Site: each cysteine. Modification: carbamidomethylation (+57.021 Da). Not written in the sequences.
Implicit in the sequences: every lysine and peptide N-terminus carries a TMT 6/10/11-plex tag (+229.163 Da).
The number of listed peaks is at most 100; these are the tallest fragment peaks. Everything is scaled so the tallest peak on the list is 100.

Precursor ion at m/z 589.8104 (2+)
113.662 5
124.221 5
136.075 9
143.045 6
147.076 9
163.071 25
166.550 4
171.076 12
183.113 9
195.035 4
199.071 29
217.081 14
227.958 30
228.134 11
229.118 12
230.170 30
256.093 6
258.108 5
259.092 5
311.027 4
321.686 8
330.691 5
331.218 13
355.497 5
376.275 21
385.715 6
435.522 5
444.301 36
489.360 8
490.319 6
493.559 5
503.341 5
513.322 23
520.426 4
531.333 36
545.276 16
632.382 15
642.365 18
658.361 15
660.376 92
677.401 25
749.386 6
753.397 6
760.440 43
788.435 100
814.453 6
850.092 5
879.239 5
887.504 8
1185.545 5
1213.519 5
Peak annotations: 163.071 y2 +SG, 331.218 b1 +T, 444.301 b2 +L, 531.333 b3 +S, 660.376 b4 +E, 788.435 b5 +Q, 887.504 b6 +V, 513.322 b3-H2O, 642.365 b4-H2O, 503.341 a3, 632.382 a4, 760.440 a5, 199.071 internal SE-H2O, 217.081 internal SE, 228.134 internal QV, 229.118 internal VE, 258.108 internal EQ, 230.170 cleaved tag
Top candidate: TLSEQVESG - very high
Mods: only the fixed ones | Chemical formula: C46[13C]4H84N11[15N]O20 | Theoretical neutral mass: 1177.6029 Da | Error: +2.8 ppm | Intensity explained: 65% | Backbone bonds with an ion: 7 of 8 | Source protein: Importin beta11 (Impbeta11, Q7K0Q2) | Residues: 1067-1075 | Order not shown by the fragments: S8-G9

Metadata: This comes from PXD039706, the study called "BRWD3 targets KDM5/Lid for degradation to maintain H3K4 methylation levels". The sample analysed here came from Drosophila melanogaster. Conditions of this sample: material: embryos; time: 18-24 h after egg laying; extract: anti-HA immunoprecipitation; mixed conditions: BRWD3-HA IP and Oregon-R control IP, 3 replicates each. Digestion enzyme: trypsin. Note that the data were acquired on Orbitrap Fusion with HCD fragmentation.